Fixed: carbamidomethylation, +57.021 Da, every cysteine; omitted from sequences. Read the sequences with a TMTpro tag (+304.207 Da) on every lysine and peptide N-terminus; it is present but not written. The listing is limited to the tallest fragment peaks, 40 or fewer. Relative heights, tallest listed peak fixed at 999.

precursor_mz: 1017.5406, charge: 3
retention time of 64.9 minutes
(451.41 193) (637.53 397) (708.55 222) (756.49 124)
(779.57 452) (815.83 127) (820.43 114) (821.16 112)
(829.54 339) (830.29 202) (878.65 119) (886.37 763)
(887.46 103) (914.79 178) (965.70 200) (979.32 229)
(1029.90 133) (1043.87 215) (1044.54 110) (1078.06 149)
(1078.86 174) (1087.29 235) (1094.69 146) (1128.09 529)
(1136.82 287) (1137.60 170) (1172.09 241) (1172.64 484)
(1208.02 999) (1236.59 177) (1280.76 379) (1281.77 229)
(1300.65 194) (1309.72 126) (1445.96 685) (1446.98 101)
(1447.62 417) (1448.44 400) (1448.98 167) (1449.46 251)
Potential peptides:
* EKYPCHSFIGEESVAAGEK (confidence 0.99)
Theoretical neutral mass: 3049.6001 Da
Mass error: -0.0 ppm
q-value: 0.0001
Source protein: Inositol monophosphatase 1 (Impa1, O55023)
Organism: Mus musculus
Residues whose order the peaks leave open: E1-F8
Fragment assignments:
451.41	y1
637.53	y3
708.55	y4
779.57	y5
878.65	y6
965.70	y7
1094.69	y8
1280.76	y10
829.54	b8^2
886.37	b9^2
914.79	b10^2
979.32	b11^2
1043.87	b12^2
1087.29	b13^2
1136.82	b14^2
1172.09	b15^2
1208.02	b16^2
1236.59	b17^2
1078.06	b13-18^2
1281.77	y10 13C

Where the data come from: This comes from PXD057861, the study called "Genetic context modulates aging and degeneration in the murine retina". Taxonomy: Mus musculus. The proteins were cleaved with trypsin. Instrument = Orbitrap Eclipse; fragmentation = CID. Fragment masses are of low resolution, good to about 0.5 m/z.